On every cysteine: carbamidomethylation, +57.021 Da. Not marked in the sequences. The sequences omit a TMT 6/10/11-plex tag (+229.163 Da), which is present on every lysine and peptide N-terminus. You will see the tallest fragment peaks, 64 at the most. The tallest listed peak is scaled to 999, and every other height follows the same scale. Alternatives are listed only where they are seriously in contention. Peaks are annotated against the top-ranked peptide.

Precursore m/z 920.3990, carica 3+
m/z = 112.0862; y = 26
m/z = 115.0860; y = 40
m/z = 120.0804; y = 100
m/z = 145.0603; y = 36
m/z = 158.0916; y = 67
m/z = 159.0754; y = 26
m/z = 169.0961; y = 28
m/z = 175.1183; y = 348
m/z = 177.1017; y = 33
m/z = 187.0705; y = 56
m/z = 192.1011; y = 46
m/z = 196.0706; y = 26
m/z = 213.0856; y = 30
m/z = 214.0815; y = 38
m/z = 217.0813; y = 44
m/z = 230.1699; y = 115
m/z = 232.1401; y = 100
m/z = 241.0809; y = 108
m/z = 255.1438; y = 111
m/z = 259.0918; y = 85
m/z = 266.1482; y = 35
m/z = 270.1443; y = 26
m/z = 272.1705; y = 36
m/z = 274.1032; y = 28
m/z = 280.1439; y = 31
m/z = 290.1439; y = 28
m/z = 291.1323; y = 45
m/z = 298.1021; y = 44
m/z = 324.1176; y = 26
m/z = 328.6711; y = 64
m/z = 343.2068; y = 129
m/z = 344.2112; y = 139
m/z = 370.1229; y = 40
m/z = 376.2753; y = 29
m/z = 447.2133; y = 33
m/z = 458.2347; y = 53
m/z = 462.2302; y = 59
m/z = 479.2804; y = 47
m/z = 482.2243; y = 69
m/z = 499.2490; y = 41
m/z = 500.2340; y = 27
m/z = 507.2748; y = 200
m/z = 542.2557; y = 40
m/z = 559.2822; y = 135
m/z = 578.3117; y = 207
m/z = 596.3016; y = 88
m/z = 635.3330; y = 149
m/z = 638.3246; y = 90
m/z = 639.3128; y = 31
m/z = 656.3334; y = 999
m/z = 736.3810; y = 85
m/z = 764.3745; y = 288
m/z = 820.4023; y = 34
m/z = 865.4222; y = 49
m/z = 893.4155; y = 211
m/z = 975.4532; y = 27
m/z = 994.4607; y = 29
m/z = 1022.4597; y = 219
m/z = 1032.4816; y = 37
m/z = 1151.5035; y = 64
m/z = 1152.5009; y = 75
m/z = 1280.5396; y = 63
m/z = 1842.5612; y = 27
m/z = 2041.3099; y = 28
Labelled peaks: 175.1183 y1+ +R, 290.1439 y2+ +D, 462.2302 y4+ +AT, 559.2822 y5+ +P, 280.1439 y5++, 656.3334 y6+ +P, 328.6711 y6++, 975.4532 y9+ +GFD, 344.2112 b1+ +N, 507.2748 b2+ +Y, 578.3117 b3+ +A, 635.3330 b4+ +G, 764.3745 b5+ +E, 893.4155 b6+ +E, 1022.4597 b7+ +E, 1151.5035 b8+ +E, 1280.5396 b9+ +E, 158.0916 y1-NH3+, 542.2557 y5-NH3+, 638.3246 y6-H2O+, 639.3128 y6-NH3+, 479.2804 a2+, 736.3810 a5+, 865.4222 a6+, 994.4607 a7+, 145.0603 int. GS, 159.0754 int. GE-CO, 169.0961 int. PA, 187.0705 int. GE, 213.0856 int. DP, 217.0813 int. SE, 241.0809 int. EE-H2O, 259.0918 int. EE, 266.1482 int. PPA, 270.1443 int. PAT, 274.1032 int. EGS, 482.2243 int. PPATD, 112.0862 imm. R-NH3, 120.0804 imm. F, 230.1699 cleaved tag, 1152.5009 b8+ M+1
Candidate: NYAGEEEEEGSGSSEGFDPPATDR
Confidence in the match: 99%
Could also be: none close
Formula: C111[13C]4H168N29[15N]O49 | Calculated monoisotopic mass: 2758.1681 Da | Precursor mass error: +2.6 ppm | Protein match: Y-box-binding protein 3 (YBX3, P16989) | Location: 191-214 | Taxon: Homo sapiens | Measured neutral mass: 2758.175 Da | Residues the ladder does not order: G10-E15, G16-D18, A21-T22

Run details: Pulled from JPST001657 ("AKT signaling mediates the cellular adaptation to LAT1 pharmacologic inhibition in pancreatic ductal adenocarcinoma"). Sampled organism(s): Homo sapiens. Cell lysates digested, labelled with tandem mass tags, phosphopeptides enriched by immobilized metal affinity chromatography (stepwise elution fractions); LC-MS/MS on a Q Exactive with MS2-based TMT quantitation. Proteins were cut into peptides with trypsin. Tandem mass spectra were obtained on Q Exactive.